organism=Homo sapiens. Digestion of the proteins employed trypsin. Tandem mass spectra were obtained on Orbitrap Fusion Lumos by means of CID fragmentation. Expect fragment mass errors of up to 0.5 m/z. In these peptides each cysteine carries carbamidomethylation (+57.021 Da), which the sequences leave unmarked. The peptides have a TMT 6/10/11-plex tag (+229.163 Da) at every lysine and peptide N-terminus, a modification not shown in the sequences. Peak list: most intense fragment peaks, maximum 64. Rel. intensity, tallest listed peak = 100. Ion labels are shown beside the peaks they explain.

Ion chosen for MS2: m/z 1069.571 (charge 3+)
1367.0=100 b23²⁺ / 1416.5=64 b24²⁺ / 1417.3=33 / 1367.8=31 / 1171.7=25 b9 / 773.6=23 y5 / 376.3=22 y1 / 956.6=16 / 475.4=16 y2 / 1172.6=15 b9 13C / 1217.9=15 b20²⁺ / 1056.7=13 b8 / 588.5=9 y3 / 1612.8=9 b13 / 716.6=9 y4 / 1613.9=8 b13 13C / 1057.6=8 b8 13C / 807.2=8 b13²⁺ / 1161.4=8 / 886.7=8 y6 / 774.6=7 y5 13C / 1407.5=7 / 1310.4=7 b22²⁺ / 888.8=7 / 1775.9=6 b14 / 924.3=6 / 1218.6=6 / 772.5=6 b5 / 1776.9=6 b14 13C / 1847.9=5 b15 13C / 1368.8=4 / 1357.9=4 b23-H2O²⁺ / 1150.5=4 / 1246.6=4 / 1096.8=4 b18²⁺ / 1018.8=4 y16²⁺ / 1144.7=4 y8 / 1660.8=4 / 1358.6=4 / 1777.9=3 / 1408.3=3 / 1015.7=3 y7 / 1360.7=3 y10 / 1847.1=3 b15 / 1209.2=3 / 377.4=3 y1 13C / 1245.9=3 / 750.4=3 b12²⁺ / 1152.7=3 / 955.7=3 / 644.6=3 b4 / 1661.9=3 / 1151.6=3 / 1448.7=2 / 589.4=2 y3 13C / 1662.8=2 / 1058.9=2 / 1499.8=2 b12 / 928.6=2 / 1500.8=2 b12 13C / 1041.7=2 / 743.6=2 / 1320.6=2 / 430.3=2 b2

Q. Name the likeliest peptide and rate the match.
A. TVTLQGNLDPCALYASEEEIGQLVK
Probability correct: 0.99